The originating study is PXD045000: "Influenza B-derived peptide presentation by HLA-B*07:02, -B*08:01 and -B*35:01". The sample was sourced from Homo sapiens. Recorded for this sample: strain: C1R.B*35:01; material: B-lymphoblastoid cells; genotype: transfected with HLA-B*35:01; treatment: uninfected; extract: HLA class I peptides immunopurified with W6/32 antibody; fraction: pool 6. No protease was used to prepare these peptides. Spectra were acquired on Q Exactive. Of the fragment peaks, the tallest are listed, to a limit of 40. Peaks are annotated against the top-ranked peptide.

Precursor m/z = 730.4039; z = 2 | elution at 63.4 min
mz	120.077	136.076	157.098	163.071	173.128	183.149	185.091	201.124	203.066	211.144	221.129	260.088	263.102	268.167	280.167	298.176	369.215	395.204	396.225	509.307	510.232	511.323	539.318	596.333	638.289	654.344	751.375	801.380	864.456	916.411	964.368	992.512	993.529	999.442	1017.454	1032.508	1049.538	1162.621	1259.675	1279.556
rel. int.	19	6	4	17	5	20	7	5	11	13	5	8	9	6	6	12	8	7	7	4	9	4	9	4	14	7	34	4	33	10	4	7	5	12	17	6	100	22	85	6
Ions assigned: y3 = 395.204, y4 = 510.232, y5 = 638.289, y6 = 751.375, y7 = 864.456, y8 = 992.512, y9 = 1049.538, y10 = 1162.621, y11 = 1259.675, b2 = 201.124, b3 = 298.176, y9-NH3 = 1032.508, b3-H2O = 280.167, a2 = 173.128, int(SP-CO) = 157.098, int(PL-CO) = 183.149, int(SP) = 185.091, int(PL) = 211.144, int(PLG) = 268.167, int(PLGQ) = 396.225, int(PLGQL) = 509.307, immonium Y = 136.076
Hits: {"LSPLGQLLQDRYG": 0.99}
Mods: none; Elemental formula: C65H106N18O20; Calculated mass: 1458.7831 Da; Error: +7.0 ppm; Bond coverage: 9 of 12; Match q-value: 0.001; Organism: Homo sapiens; Measured neutral mass: 1458.793 Da; Residues whose order the peaks leave open: L1-S2, R11-G13